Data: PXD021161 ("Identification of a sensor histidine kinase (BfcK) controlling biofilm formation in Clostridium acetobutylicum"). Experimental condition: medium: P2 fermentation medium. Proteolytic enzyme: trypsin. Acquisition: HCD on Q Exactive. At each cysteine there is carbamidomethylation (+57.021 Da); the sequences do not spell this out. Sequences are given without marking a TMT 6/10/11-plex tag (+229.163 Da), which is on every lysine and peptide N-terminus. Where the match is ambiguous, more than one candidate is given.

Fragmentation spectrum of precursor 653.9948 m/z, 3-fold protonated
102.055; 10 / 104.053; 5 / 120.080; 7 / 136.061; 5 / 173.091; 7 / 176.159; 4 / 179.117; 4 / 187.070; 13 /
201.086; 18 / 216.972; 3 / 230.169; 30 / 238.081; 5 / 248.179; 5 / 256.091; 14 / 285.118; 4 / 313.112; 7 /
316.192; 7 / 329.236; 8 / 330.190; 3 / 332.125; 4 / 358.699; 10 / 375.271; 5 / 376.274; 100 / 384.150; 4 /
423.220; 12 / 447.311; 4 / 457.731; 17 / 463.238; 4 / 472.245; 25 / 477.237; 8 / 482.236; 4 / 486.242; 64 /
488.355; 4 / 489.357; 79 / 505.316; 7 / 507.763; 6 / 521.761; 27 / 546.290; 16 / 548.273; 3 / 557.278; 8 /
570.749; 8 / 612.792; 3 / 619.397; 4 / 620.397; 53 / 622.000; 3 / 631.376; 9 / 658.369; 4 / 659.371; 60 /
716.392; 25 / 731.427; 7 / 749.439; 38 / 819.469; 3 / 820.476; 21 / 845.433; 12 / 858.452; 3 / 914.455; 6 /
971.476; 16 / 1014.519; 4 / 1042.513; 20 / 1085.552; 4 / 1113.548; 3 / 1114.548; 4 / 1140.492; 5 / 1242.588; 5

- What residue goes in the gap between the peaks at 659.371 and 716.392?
  The residue mass of glycine (G) is 57.021, which matches the gap of 57.021.

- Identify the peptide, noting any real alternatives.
  VCGIGES[Phospho]GAAEMLK (99%)

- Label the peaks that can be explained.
  376.27 y1
489.36 y2
620.40 y3
749.44 y4
820.48 y5
329.24 b1
546.29 b3
659.37 b4
716.39 b5
845.43 b6
1140.49 b9
731.43 y4-H2O
914.46 b7-H3PO4
971.48 b8-H3PO4
1042.51 b9-H3PO4
1113.55 b10-H3PO4
1242.59 b11-H3PO4
631.38 a4
173.09 int. AE-CO
187.07 int. GE
201.09 int. AE
332.13 int. AEM
102.06 immonium E
104.05 immonium M
230.17 whole tag
1114.55 b10-H3PO4 iso1

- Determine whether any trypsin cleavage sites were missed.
  The peptide contains none.

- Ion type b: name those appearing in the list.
  b1, b3, b4, b5, b6 and b9.

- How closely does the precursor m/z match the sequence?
  m/z calculated: 653.9944. Resulting error: +0.7 ppm.

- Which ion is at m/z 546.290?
  The peak at m/z 546.290 belongs to b3, i.e. the first 3 residues (VCG), charge 1+.